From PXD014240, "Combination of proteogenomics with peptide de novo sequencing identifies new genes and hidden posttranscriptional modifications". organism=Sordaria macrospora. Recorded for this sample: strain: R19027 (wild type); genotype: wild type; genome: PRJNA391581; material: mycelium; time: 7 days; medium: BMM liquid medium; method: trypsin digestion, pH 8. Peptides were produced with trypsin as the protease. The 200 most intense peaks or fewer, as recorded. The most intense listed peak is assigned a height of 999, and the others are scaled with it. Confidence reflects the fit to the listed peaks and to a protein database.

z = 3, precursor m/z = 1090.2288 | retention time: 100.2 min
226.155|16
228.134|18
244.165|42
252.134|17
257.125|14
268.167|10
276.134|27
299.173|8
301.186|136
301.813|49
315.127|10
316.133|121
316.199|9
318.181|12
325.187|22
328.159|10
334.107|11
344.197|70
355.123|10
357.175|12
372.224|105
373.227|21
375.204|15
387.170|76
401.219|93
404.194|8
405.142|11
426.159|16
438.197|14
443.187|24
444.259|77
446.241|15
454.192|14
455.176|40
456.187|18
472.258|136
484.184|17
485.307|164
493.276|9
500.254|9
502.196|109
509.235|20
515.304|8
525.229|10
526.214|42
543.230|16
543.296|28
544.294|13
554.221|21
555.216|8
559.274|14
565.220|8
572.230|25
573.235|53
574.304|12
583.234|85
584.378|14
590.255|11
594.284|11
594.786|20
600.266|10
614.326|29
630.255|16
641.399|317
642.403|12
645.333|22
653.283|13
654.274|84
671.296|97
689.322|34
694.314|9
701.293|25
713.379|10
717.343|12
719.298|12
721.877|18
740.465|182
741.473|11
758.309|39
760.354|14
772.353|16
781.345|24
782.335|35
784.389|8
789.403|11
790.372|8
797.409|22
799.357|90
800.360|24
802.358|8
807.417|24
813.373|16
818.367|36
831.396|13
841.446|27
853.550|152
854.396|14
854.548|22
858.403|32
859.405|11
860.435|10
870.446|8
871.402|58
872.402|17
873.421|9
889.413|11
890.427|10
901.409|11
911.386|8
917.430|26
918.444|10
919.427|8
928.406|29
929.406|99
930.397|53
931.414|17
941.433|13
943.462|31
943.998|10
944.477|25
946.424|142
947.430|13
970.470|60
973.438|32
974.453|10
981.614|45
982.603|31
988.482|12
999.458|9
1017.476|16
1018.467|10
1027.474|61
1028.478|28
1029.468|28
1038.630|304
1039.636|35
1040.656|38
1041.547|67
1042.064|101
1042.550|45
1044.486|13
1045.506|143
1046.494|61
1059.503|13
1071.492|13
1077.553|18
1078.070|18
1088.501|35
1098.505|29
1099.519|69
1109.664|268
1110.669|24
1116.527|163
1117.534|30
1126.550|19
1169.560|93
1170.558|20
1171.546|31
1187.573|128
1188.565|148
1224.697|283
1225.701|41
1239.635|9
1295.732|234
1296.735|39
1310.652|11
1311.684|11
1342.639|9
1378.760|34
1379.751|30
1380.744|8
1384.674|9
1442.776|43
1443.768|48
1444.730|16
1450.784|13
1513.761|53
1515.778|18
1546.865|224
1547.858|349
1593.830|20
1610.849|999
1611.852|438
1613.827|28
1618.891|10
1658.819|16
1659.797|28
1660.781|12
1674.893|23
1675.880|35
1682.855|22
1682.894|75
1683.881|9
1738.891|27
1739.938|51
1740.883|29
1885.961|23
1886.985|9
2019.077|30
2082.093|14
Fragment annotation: [(244.165, "y2"), (301.186, "y3"), (372.224, "y4"), (485.307, "y5"), (584.378, "y6"), (641.399, "y7"), (740.465, "y8"), (853.550, "y9"), (981.614, "y10"), (1038.630, "y11"), (1109.664, "y12"), (1224.697, "y13"), (1295.732, "y14"), (1442.776, "y15"), (721.877, "y15(2+)"), (1610.849, "y17"), (841.446, "y18(2+)"), (1738.891, "y19"), (1885.961, "y20"), (2082.093, "y22"), (1041.547, "y22(2+)"), (228.134, "b2"), (357.175, "b3"), (600.266, "b6"), (671.296, "b7"), (799.357, "b8"), (946.424, "b9"), (1045.506, "b10"), (1116.527, "b11"), (1187.573, "b12"), (1658.819, "b17"), (226.155, "y2-18"), (1378.760, "y15-64"), (713.379, "y15-17(2+)"), (1546.865, "y17-64"), (1593.830, "y17-17"), (797.409, "y17-17(2+)"), (454.192, "b4-18"), (455.176, "b4-17"), (525.229, "b5-18"), (526.214, "b5-17"), (583.234, "b6-17"), (653.283, "b7-18"), (654.274, "b7-17"), (781.345, "b8-18"), (782.335, "b8-17"), (928.406, "b9-18"), (929.406, "b9-17"), (1027.474, "b10-18"), (1098.505, "b11-18"), (1099.519, "b11-17"), (1169.560, "b12-18"), (257.125, "int GAQ"), (268.167, "int APV"), (276.134, "int QF"), (299.173, "int GQL"), (315.127, "int DAGA"), (316.133, "int PAM(ox)"), (318.181, "int FVA"), (328.159, "int AGAQ"), (334.107, "int M(ox)AD"), (344.197, "int PVF"), (375.204, "int QFV"), (387.170, "int APAM(ox)"), (401.219, "int PVFG"), (404.194, "int GAQF"), (405.142, "int AM(ox)AD"), (446.241, "int AQFV"), (472.258, "int PVFGA"), (502.196, "int PAM(ox)AD"), (573.235, "int PAM(ox)ADA"), (373.227, "y4 13C"), (642.403, "y7 13C"), (741.473, "y8 13C"), (800.360, "b8 13C"), (854.548, "y9 13C"), (947.430, "b9 13C"), (1028.478, "b10-18 13C"), (1039.636, "y11 13C"), (1110.669, "y12 13C"), (1117.534, "b11 13C"), (1170.558, "b12-18 13C"), (1225.701, "y13 13C"), (1296.735, "y14 13C"), (1443.768, "y15 13C"), (1547.858, "y17-64 13C"), (1611.852, "y17 13C")]
Top hit: QVEDAGAQFVAAPVFGAPAM(ox)ADAGQLVGVLAGPK
Confidence: secure
Modifications: oxidation on M20 | Monoisotopic mass: 3267.6598 Da | Mass error: +1.5 ppm | Backbone bonds with an ion: 27 of 33 | Protein's organism: Sordaria macrospora | Observed mass: 3267.665 Da | Order taken from the database: Q1-V2, D4-G6, P13-V14, P18-A19, P33-K34